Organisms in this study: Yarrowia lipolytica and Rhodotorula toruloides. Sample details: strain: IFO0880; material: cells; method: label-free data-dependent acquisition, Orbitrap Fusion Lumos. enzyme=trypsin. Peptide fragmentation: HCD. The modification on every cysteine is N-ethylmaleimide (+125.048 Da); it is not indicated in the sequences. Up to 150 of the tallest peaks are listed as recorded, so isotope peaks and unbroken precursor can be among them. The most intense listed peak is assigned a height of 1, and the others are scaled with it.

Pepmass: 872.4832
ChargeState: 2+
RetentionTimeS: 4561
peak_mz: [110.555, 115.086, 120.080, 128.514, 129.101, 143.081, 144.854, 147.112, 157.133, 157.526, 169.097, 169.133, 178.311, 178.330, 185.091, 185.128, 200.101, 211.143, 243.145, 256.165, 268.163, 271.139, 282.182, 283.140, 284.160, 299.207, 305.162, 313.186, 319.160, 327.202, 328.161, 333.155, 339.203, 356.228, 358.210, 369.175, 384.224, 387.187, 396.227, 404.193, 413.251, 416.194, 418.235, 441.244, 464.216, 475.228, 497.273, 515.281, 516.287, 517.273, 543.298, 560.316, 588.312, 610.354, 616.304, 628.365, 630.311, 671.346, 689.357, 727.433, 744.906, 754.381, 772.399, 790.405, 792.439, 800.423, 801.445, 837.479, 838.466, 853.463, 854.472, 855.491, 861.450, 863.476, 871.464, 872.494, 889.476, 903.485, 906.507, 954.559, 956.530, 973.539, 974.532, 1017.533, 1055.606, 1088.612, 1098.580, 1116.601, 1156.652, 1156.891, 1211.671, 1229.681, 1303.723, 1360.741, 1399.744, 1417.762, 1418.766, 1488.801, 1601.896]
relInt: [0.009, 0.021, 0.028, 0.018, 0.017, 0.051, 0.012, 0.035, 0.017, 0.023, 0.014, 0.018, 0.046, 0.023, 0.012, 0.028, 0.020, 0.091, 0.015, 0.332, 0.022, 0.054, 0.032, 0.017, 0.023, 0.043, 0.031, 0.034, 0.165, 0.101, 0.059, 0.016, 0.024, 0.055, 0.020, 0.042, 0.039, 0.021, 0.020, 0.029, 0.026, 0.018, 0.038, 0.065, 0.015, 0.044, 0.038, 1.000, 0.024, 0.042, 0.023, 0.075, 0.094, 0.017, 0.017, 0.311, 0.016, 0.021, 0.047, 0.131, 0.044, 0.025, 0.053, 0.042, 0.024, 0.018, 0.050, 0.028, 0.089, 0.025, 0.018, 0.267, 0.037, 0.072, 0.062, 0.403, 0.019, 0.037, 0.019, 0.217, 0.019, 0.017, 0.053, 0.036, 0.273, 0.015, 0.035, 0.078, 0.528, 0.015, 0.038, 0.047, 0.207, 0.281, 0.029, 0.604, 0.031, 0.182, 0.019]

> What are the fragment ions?
147.11	y1
319.16	y3
515.28	y5
628.37	y6
727.43	y7
855.49	y8
954.56	y9
1055.61	y10
1156.65	y11
1303.72	y12
1360.74	y13
1417.76	y14
1488.80	y15
744.91	y15++
1601.90	y16
801.45	y16++
143.08	b2
256.17	b3
327.20	b4
384.22	b5
441.24	b6
588.31	b7
689.36	b8
790.41	b9
889.48	b10
1017.53	b11
1116.60	b12
1229.68	b13
129.10	y1-H2O
497.27	y5-H2O
610.35	y6-H2O
837.48	y8-H2O
838.47	y8-NH3
1399.74	y14-H2O
792.44	y16-H2O++
671.35	b8-H2O
772.40	b9-H2O
1211.67	b13-H2O
115.09	a2
299.21	a4
356.23	a5
413.25	a6
560.32	a7
1088.61	a12
863.48	p-H2O++
157.13	internal AL-CO
185.13	internal AL
211.14	internal LP
313.19	internal ALAG
333.16	internal AGGF
369.18	internal PVGD
120.08	imm. F
516.29	y5 iso1
1418.77	y14 iso1

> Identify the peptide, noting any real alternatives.
AALAGGFTTVQVLPVGDK
Reliability: 99%
Close rivals: -

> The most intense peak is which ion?
Peak m/z 515.281 -> y5: the last 5 residues (PVGDK), charge 1+.

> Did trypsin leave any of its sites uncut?
None present.

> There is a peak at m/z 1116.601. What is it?
At m/z 1116.601 the ion is b12, which denotes the first 12 residues (AALAGGFTTVQV), charge 1+.

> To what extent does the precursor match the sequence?
The error is -2.8 ppm relative to the theoretical m/z of 872.4856.